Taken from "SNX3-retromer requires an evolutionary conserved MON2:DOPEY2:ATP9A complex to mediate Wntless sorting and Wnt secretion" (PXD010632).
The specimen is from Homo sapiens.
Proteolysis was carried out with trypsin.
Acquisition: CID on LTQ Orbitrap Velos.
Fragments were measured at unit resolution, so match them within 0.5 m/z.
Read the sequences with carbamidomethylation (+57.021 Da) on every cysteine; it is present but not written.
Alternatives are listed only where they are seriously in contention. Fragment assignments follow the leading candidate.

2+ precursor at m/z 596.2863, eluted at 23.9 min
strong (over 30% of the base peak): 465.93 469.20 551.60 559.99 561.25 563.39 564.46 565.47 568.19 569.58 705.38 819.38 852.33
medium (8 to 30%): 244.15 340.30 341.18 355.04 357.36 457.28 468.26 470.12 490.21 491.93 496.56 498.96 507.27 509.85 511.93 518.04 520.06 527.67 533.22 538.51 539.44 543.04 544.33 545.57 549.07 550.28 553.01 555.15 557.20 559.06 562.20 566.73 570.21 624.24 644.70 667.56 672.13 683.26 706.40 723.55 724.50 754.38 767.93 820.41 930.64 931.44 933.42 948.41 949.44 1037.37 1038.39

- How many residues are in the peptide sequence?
  Residue count: 10.

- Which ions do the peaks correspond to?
  244.15 (b2) | 340.30 (y3) | 355.04 (b3-18) | 469.20 (y4) | 550.28 (y5-18) | 568.19 (y5) | 624.24 (b5) | 705.38 (y6) | 706.40 (y6 iso1) | 819.38 (y7) | 820.41 (y7 iso1) | 852.33 (b7) | 931.44 (y8-17) | 948.41 (y8) | 1037.37 (b9) | 1038.39 (b9 iso1)

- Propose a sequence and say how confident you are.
  GWENHVEGQK(+8.01)
Reliability: 0.99

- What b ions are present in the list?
  b2, b5, b7 and b9.